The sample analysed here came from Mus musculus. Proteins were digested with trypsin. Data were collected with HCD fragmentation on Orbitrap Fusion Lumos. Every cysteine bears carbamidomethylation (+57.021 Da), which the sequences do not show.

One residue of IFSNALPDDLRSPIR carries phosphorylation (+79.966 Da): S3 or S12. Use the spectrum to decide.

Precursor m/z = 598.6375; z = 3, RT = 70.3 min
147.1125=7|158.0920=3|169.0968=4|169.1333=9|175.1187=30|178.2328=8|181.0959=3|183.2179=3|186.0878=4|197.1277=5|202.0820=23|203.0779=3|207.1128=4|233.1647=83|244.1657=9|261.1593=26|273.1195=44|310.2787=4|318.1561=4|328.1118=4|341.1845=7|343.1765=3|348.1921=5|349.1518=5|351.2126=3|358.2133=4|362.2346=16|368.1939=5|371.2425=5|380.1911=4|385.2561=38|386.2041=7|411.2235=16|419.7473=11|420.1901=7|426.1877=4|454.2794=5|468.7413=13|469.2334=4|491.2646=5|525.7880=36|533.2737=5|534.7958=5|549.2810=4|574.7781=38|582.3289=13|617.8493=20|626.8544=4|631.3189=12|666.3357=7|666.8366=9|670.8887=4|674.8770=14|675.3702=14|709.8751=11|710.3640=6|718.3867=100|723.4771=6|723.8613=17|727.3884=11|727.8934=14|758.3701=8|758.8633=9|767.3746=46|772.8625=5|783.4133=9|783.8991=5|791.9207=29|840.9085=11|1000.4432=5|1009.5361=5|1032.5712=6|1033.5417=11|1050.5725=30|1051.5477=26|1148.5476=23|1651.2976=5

On the basis of y9++ at 574.7781, y12++ at 723.8613 and y9 at 1148.5476, the site that fits is S12, not S3. The modified site is S12, giving IFSNALPDDLRS[+79.9663]PIR.

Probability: 99%
Explained peaks: [(158.0920, "y1-NH3"), (175.1187, "y1"), (186.0878, "internal NA"), (202.0820, "internal SN"), (233.1647, "a2"), (261.1593, "b2"), (273.1195, "internal SNA"), (328.1118, "internal PDD"), (348.1921, "b3"), (349.1518, "internal FSN"), (362.2346, "y6-H3PO4++"), (385.2561, "y3"), (386.2041, "internal SNAL"), (411.2235, "y6++"), (419.7473, "y7-H3PO4++"), (420.1901, "internal FSNA"), (454.2794, "y4-H3PO4"), (468.7413, "y7++"), (525.7880, "y9-H3PO4++"), (533.2737, "b5"), (574.7781, "y9++"), (582.3289, "y10-H3PO4++"), (617.8493, "y11-H3PO4++"), (631.3189, "y10++"), (666.8366, "y11++"), (674.8770, "y12-H3PO4++"), (718.3867, "y13-H3PO4++"), (723.8613, "y12++"), (758.3701, "y13-H2O++"), (758.8633, "y13-NH3++"), (767.3746, "y13++"), (791.9207, "y14-H3PO4++"), (840.9085, "y14++"), (1050.5725, "y9-H3PO4"), (1148.5476, "y9")]